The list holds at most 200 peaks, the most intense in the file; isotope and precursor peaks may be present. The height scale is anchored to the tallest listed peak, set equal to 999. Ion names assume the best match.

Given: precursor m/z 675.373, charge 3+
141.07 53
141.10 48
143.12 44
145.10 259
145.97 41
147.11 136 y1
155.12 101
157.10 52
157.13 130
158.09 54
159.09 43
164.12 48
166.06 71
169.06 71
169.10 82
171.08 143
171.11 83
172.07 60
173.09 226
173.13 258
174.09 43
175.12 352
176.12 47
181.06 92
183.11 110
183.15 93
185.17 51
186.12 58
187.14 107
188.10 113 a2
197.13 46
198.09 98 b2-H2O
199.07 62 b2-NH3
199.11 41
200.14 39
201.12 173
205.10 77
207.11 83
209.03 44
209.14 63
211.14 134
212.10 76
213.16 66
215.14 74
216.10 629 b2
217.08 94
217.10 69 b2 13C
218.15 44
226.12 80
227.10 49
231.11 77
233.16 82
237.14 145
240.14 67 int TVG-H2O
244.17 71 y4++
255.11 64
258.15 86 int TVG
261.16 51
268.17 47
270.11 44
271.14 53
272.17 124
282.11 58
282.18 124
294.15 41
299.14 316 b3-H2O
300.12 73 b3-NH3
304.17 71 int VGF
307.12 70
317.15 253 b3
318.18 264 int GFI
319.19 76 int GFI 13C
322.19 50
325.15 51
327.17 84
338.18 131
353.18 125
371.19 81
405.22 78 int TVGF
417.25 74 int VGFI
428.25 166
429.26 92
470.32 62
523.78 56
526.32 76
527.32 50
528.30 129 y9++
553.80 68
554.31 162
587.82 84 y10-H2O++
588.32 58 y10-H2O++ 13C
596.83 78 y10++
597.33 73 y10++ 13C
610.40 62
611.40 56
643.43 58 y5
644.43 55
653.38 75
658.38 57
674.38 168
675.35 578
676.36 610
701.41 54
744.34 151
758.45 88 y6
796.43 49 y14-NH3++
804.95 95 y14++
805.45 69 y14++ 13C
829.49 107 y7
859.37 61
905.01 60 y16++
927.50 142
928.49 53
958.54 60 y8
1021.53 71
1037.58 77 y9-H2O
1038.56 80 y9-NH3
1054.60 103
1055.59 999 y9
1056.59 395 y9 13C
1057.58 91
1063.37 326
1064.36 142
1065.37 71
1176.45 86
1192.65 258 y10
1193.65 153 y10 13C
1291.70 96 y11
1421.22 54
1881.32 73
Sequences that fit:
- TNTVGFIVHPEAN[Deamidated]RVQIK - very strong, 98%
Formula: C90H146N26O27 | Explained intensity: 37% | Cleavages seen: 12 of 17 | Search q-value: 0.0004 | Protein's organism: Nitrospira moscoviensis | Order not shown by the fragments: T1-N2, G5-I7, V15-I17

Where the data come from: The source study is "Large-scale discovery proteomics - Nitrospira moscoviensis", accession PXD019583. The sample originates from Nitrospira moscoviensis. The sample: strain: M-1; genome: NZ_CP011801.1; material: cells; medium: NOB mineral salts medium with nitrite; setting: membrane bioreactor, steady state; extract: membrane protein fraction (DDM solubilised). Proteins were subjected to digestion with trypsin. For these measurements the instrument was Q Exactive.